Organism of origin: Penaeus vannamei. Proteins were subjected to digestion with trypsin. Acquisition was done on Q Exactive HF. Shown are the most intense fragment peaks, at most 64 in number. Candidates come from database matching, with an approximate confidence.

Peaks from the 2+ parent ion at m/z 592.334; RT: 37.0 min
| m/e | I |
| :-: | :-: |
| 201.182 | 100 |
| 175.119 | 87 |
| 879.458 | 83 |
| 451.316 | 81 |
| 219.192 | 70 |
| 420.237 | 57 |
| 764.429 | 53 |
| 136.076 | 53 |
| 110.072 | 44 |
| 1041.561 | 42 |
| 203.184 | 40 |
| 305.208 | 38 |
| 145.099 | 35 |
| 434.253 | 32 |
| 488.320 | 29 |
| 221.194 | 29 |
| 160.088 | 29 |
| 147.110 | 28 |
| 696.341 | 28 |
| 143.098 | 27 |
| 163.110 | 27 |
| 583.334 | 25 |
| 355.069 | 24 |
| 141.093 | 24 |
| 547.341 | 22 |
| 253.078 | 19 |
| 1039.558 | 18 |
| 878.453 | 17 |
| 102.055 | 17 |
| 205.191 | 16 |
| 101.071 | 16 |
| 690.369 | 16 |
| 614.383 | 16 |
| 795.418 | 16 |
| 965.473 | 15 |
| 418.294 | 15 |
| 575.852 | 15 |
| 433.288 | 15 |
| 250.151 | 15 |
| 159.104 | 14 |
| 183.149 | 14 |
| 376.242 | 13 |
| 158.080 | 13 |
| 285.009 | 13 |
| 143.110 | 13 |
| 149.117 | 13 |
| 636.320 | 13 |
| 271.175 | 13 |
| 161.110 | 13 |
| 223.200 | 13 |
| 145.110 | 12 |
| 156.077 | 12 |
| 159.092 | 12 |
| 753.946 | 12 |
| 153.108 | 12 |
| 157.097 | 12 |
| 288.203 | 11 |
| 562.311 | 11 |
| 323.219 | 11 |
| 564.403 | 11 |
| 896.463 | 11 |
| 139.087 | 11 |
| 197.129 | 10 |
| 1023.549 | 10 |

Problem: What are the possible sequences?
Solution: [+304.2054]-DFEVTIR
How sure: high, 95%

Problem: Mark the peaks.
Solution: 175.119 y1+, 288.203 y2+, 488.320 y4+, 764.429 y6+, 420.237 b1+, 696.341 b3+, 795.418 b4+, 896.463 b5+, 271.175 y2-NH3+, 878.453 b5-H2O+, 583.334 p-H2O++, 102.055 immonium E

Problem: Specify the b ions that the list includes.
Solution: b1, b3, b4 and b5.

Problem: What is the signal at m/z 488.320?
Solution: The peak at m/z 488.320 is assigned to y4+, which represents the last 4 residues (VTIR), charge 1+.